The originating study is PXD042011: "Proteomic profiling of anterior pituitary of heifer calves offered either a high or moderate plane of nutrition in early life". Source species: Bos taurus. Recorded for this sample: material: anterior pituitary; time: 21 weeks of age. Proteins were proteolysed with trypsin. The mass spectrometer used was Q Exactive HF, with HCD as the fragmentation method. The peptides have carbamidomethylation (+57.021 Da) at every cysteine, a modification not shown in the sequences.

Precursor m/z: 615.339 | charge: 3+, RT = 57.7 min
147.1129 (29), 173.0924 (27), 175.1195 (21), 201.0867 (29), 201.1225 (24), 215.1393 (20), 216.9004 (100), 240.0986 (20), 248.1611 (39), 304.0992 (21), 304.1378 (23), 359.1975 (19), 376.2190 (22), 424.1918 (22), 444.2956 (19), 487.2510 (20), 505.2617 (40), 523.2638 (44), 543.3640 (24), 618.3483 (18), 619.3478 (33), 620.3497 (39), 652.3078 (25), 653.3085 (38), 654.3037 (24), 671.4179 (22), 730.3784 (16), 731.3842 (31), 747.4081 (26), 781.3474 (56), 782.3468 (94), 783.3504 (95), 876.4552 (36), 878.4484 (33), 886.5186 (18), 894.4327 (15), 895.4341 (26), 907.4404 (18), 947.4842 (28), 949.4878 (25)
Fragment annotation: {"y1 +R": 175.1195, "y4 +AVV": 444.2956, "y5 +V": 543.3640, "y6 +Q": 671.4179, "y8 +SQ": 886.5186, "b6": 731.3842}
Proposed peptide: QFVQEVVQSQQVAVVR
Confidence: fairly high, 90%
Calculated mass: 1842.9952 Da; Bonds covered: 6 of 15; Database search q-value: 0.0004; Source protein: Rho guanine nucleotide exchange factor 1 (ARHGEF1, A0AAA9TE39); Protein's organism: Bos taurus
Probably co-isolated: HSQAVEELAEQLEQTK, 3+, precursor 613.97. Ions: y1 147.1129, y2 248.1611, y3 376.2190, y4 505.2617, b5 523.2638, y5 618.3483, b6 652.3078, b7 781.3474, b8 894.4327